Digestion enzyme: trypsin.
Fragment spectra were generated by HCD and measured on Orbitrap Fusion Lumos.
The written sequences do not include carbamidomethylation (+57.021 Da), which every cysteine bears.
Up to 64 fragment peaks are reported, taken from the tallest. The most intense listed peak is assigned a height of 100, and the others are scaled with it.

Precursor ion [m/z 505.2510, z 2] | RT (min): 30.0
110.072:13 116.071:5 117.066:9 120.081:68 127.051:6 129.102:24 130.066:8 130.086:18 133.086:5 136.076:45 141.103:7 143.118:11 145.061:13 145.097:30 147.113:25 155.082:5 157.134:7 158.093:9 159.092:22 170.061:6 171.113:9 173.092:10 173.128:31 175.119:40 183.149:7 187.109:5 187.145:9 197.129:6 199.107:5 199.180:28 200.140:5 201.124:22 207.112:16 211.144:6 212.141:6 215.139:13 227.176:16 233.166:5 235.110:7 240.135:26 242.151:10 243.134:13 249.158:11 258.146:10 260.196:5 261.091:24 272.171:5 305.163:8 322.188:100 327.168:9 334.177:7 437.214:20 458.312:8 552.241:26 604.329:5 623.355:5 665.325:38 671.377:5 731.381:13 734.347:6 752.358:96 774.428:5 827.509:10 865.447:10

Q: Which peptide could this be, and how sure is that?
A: GSLSLDDFR (0.99)

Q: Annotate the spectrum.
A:
- a2, 117.066
- immonium F, 120.081
- b2-H2O, 127.051
- b2, 145.061
- y1-NH3, 158.093
- internal SL-CO, 173.128
- y1, 175.119
- internal SL, 201.124
- b3-H2O, 240.135
- b3, 258.146
- y2-NH3, 305.163
- y2, 322.188
- b4-H2O, 327.168
- y3, 437.214
- y4, 552.241
- y5, 665.325
- y6-H2O, 734.347
- y6, 752.358
- y7, 865.447

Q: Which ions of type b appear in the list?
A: b2 and b3.

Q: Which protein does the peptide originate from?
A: Sorting nexin-14 (SNX14, Q9Y5W7), residues 484 to 492.